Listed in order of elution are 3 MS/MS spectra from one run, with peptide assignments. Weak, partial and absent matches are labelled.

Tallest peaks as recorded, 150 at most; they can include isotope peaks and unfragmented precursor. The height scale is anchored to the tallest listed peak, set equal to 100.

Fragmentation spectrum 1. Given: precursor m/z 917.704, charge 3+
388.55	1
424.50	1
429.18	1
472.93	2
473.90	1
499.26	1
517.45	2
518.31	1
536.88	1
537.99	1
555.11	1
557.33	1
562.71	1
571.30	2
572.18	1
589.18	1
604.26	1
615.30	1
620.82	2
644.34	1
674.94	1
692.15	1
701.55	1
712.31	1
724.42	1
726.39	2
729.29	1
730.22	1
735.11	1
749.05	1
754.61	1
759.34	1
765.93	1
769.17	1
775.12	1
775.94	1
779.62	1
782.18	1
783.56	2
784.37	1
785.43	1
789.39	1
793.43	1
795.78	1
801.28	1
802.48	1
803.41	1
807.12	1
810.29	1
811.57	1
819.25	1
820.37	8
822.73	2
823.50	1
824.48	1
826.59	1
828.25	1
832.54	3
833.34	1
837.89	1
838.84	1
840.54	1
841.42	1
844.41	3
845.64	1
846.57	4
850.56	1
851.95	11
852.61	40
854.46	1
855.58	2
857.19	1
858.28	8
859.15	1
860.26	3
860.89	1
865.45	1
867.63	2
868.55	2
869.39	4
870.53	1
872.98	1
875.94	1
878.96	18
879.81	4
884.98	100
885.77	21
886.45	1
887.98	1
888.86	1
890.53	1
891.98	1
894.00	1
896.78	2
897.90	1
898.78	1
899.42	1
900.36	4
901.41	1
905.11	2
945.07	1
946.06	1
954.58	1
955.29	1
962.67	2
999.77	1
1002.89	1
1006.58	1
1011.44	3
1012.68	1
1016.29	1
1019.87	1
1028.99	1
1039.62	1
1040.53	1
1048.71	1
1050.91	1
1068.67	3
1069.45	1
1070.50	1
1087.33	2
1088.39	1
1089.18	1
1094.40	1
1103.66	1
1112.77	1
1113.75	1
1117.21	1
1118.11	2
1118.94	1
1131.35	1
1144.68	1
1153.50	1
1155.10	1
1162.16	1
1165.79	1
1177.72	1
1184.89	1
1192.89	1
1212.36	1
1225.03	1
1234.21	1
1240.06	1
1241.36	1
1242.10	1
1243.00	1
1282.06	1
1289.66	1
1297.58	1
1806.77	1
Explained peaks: no ion series assigned
Proposed peptide: none found

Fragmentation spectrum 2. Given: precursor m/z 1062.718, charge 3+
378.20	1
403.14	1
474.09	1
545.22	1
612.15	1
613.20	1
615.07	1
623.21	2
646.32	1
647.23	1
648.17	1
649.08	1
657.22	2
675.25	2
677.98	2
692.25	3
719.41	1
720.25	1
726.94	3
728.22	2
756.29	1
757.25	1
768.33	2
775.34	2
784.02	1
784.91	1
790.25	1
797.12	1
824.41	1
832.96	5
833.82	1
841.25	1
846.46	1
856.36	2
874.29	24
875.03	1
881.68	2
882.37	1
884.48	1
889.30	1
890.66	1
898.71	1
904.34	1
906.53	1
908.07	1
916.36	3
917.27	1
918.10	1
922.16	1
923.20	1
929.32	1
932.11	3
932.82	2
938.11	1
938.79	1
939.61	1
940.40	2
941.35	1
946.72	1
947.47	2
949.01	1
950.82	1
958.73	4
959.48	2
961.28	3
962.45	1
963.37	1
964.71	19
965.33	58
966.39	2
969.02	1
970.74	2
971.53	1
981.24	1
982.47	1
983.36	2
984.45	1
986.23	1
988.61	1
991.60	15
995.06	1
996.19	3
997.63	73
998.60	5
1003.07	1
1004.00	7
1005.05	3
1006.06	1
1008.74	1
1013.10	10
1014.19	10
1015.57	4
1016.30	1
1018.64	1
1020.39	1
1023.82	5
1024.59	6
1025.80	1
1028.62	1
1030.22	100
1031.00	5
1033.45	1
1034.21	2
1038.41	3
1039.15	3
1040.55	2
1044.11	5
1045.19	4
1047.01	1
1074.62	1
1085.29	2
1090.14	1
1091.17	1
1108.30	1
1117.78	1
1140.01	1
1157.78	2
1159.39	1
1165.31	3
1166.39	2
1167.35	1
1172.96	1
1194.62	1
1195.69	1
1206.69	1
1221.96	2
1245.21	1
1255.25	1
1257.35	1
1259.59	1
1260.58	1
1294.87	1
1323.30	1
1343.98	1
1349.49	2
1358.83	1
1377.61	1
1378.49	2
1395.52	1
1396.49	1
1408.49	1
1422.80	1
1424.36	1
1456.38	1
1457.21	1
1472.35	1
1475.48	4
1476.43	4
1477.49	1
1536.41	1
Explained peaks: no ion series assigned
Proposed peptide: none found

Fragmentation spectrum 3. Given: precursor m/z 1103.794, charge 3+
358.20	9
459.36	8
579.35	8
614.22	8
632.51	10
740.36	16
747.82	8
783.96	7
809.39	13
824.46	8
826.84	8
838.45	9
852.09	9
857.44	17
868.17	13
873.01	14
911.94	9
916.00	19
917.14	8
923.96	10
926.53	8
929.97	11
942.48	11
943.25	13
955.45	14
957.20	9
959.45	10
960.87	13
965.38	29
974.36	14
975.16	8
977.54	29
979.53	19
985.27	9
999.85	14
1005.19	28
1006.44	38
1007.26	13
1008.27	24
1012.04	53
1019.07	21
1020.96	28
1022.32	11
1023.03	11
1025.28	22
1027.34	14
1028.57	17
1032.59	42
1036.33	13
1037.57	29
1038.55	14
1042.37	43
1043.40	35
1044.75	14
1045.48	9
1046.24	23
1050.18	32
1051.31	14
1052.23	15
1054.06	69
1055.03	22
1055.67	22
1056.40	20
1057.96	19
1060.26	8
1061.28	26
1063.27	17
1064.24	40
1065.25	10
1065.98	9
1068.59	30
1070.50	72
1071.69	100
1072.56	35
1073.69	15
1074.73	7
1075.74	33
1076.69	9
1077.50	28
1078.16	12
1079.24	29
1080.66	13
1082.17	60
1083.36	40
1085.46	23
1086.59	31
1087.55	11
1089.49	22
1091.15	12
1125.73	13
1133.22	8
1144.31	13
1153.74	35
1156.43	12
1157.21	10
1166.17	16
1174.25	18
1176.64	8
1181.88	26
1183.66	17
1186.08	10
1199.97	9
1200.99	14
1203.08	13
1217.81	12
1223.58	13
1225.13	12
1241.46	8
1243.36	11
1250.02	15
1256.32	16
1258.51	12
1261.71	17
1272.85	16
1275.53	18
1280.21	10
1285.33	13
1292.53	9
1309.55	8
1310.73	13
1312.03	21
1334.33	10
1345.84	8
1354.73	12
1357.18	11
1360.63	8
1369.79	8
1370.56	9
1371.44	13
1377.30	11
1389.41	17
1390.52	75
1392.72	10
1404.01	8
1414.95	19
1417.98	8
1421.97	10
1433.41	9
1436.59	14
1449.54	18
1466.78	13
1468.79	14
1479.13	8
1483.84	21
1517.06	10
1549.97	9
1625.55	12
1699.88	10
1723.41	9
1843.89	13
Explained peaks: no ion series assigned
Proposed peptide: no confident match

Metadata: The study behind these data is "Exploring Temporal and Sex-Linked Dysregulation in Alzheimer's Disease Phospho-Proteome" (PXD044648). Sample source (organism): Mus musculus. Hippocampus lysed in 2% SDS with protease/phosphatase inhibitors, FASP digestion with LysC/trypsin, C18 desalting, TiO2 phosphopeptide enrichment; 300 ng injected, randomized; NanoAcquity UPLC with Orbitrap Elite LC-MS/MS. Experimental condition: material: hippocampus; time: 9 months of age; extract: TiO2-enriched phosphopeptides. The protein sample was treated with trypsin for digestion. Mass spectrometer LTQ Orbitrap Elite, fragmentation CID. Fragment m/z values are accurate only to about 0.5.